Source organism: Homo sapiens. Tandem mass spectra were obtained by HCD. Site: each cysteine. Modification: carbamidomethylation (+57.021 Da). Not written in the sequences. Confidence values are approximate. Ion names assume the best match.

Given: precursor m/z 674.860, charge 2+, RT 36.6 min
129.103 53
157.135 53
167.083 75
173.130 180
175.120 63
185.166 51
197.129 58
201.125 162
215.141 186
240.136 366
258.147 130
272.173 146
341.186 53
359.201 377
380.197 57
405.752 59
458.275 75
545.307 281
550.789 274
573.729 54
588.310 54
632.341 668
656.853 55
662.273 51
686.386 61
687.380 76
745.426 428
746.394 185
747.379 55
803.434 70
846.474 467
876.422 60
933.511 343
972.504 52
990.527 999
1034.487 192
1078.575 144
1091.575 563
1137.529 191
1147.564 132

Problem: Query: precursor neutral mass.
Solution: Applying (m/z − 1.00728) × 2 yields 1347.705 Da.

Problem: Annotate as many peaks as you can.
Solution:
- 173.130: int. SL-CO
- 175.120: y1+
- 197.129: int. LT-H2O
- 201.125: int. SL
- 215.141: int. LT
- 240.136: b3-H2O+
- 258.147: b3+
- 272.173: y2+
- 341.186: b4-H2O+
- 458.275: y4+
- 545.307: y5+
- 632.341: y6+
- 745.426: y7+
- 846.474: y8+
- 933.511: y9+
- 972.504: b11-H2O+
- 1091.575: y11+

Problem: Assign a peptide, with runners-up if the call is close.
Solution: GSLTGSTLSSVSPR (0.99)

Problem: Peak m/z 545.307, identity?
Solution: The peak at m/z 545.307 is assigned to y5+, which represents the last 5 residues (SVSPR), charge 1+.

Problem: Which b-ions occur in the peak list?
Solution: b3.